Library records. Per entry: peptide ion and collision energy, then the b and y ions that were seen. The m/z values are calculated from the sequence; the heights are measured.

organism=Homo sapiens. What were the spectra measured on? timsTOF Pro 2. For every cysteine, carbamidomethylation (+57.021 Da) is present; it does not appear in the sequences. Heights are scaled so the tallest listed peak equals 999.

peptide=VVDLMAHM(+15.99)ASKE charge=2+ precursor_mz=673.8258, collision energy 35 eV
mass=314.1711;height=999 [b3] mass=1071.4962;height=781 [b10] mass=718.3188;height=768 [y6] mass=789.3560;height=694 [y7] mass=581.2599;height=663 [y5] mass=920.3964;height=650 [y8] mass=1148.5074;height=646 [y10] mass=427.2551;height=615 [b4] mass=434.2245;height=584 [y4] mass=558.2956;height=467 [b5]
mass=913.4270;height=428 [b8] mass=276.1554;height=410 [y2] mass=363.1874;height=388 [y3] mass=984.4641;height=362 [b9] mass=766.3916;height=358 [b7] mass=1033.4805;height=301 [y9] mass=629.3327;height=297 [b6] mass=1247.5759;height=236 [y11]

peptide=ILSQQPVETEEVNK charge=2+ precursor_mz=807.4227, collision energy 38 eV
mass=895.4883;height=999 [b8] mass=261.1557;height=988 [y2] mass=719.3570;height=659 [y6] mass=618.3093;height=653 [y5] mass=570.3246;height=647 [b5] mass=848.3996;height=596 [y7] mass=1387.6699;height=568 [y12] mass=1044.5208;height=522 [y9] mass=442.2660;height=505 [b4] mass=996.5360;height=380 [b9]
mass=1172.5793;height=358 [y10]

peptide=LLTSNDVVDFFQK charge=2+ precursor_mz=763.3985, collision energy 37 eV
mass=1198.5739;height=999 [y10] mass=1251.6256;height=899 [b11] mass=997.4989;height=738 [y8] mass=783.4036;height=711 [y6] mass=1299.6216;height=583 [y11] mass=743.3934;height=570 [b7] mass=422.2398;height=563 [y3] mass=275.1714;height=469 [y2] mass=684.3351;height=402 [y5]

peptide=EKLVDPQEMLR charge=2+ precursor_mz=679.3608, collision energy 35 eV
mass=548.2861;height=999 [y4] mass=371.2289;height=862 [b3] mass=676.3447;height=788 [y5] mass=888.4244;height=744 [y7] mass=585.3243;height=720 [b5] mass=470.2973;height=596 [b4] mass=773.3975;height=521 [y6] mass=1100.5769;height=422 [y9] mass=987.4928;height=385 [y8]

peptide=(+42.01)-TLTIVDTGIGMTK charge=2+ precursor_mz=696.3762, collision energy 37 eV
mass=436.2224;height=999 [y4] mass=1248.6868;height=664 [y12] mass=1135.6028;height=637 [y11] mass=707.3756;height=536 [y7] mass=606.3279;height=518 [y6] mass=1034.5551;height=449 [y10] mass=921.4710;height=298 [y9] mass=822.4026;height=270 [y8]

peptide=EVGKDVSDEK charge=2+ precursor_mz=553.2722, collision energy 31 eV
mass=478.2144;height=999 [y4] mass=529.2617;height=784 [b5] mass=577.2828;height=710 [y5] mass=877.4261;height=710 [y8] mass=229.1183;height=583 [b2] mass=820.4047;height=548 [y7] mass=276.1554;height=539 [y2] mass=628.3301;height=403 [b6] mass=692.3098;height=394 [y6] mass=830.3890;height=381 [b8]
mass=976.4946;height=184 [y9]

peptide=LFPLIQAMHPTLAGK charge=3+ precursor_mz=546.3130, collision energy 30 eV
mass=688.8896;height=999 [y13^2] mass=527.2791;height=528 [y10^2] mass=586.3559;height=456 [y6] mass=640.3632;height=449 [y12^2] mass=583.8212;height=403 [y11^2] mass=723.4148;height=396 [y7] mass=489.3031;height=335 [y5] mass=854.4553;height=323 [y8] mass=471.2966;height=316 [b4] mass=1053.5510;height=290 [y10]
mass=388.2554;height=263 [y4] mass=1148.6285;height=234 [b10] mass=358.2125;height=200 [b3] mass=925.4924;height=101 [y9] mass=463.2498;height=94 [y9^2]

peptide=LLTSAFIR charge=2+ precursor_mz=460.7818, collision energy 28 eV
mass=694.3882;height=999 [y6] mass=506.3085;height=633 [y4] mass=328.2231;height=468 [b3] mass=227.1754;height=360 [b2] mass=593.3406;height=173 [y5] mass=435.2714;height=170 [y3] mass=807.4723;height=153 [y7]

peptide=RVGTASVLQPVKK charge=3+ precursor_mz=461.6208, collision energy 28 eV
mass=471.3289;height=999 [y4] mass=485.2831;height=826 [b5] mass=784.4676;height=749 [b8] mass=572.3151;height=743 [b6] mass=671.3835;height=659 [b7] mass=811.5400;height=525 [y7] mass=712.4716;height=487 [y6]

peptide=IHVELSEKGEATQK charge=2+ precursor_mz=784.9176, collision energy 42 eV
mass=936.5149;height=999 [b8] mass=1318.6849;height=795 [y12] mass=1294.6638;height=598 [b12] mass=1090.5739;height=417 [y10] mass=1219.6165;height=385 [y11]

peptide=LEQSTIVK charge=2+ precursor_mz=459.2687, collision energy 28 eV
mass=675.4036;height=999 [y6] mass=547.3450;height=652 [y5] mass=804.4462;height=469 [y7] mass=559.2722;height=392 [b5] mass=672.3563;height=264 [b6] mass=771.4247;height=223 [b7] mass=460.3130;height=213 [y4] mass=371.1925;height=191 [b3] mass=359.2653;height=187 [y3] mass=243.1339;height=183 [b2]
mass=458.2245;height=166 [b4]

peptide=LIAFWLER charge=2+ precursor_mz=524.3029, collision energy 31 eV
mass=417.2456;height=999 [y3] mass=750.3933;height=819 [y5] mass=603.3250;height=719 [y4] mass=821.4304;height=619 [y6] mass=934.5145;height=433 [y7]